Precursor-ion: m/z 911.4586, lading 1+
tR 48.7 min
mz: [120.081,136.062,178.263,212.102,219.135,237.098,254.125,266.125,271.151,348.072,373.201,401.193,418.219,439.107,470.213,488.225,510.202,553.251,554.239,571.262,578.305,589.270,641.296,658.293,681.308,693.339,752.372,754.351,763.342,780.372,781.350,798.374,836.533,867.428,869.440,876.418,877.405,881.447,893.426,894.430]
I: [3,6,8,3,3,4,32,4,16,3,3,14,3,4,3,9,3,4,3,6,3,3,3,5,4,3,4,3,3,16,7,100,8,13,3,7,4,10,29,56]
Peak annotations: 219.135 (y2 +SL); 271.151 (b2 +NR); 418.219 (b3 +F); 693.339 (b6 +STS); 780.372 (b7 +S); 488.225 (b4-NH3); 589.270 (b5-NH3); 763.342 (b7-NH3); 752.372 (a7); 894.430 (precursor-NH3); 120.081 (immonium F)
Candidate: NRFSTSSL
Probability: 0.99
Modifications: none; Chemical formula: C38H62N12O14; Bond coverage: 4 of 7; Order not fixed by the main ion series: N1-R2, S4-S6

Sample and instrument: Organism: Homo sapiens. Recorded for this sample: clinical group: acute myeloid leukemia; extract: HLA-bound peptides (immunoprecipitation). No protease was used to prepare these peptides. The fragmentation method was HCD.